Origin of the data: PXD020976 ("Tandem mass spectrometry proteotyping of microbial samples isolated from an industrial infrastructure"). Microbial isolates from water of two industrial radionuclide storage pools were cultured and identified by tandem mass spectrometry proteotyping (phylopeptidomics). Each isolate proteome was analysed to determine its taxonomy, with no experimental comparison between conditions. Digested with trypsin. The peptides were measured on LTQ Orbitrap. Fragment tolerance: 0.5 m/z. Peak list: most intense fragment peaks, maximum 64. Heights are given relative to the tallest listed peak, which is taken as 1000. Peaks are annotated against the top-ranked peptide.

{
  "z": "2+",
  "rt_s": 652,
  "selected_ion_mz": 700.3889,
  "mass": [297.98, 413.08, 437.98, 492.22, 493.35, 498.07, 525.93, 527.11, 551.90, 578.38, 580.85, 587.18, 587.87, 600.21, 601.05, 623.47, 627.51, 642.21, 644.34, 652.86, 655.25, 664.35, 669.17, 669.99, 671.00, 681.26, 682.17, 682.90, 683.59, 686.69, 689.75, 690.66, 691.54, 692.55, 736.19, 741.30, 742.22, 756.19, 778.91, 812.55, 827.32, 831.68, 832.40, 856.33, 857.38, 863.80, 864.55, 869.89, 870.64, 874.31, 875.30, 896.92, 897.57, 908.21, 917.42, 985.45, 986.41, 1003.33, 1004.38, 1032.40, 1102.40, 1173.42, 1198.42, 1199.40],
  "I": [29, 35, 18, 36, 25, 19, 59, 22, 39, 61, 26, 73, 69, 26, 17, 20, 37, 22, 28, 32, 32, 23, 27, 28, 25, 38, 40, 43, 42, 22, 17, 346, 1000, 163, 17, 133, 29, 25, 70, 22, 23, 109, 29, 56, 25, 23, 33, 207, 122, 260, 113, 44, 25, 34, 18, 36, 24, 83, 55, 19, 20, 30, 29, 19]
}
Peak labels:
y4	492.22
y8	874.31
y9	1003.33
y10	1102.40
y11	1173.42
b3	297.98
y8-H2O	856.33
y9-H2O	985.45
precursor-H2O++	691.54
y8 iso1	875.30
y9 iso1	1004.38
What it could be: {"IIAVEPLGDHHAK": "99%"}
Matched intensity: 40% | Cleavages seen: 5 of 12 | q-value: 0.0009 | Order taken from the database: P6-D9, H10-K13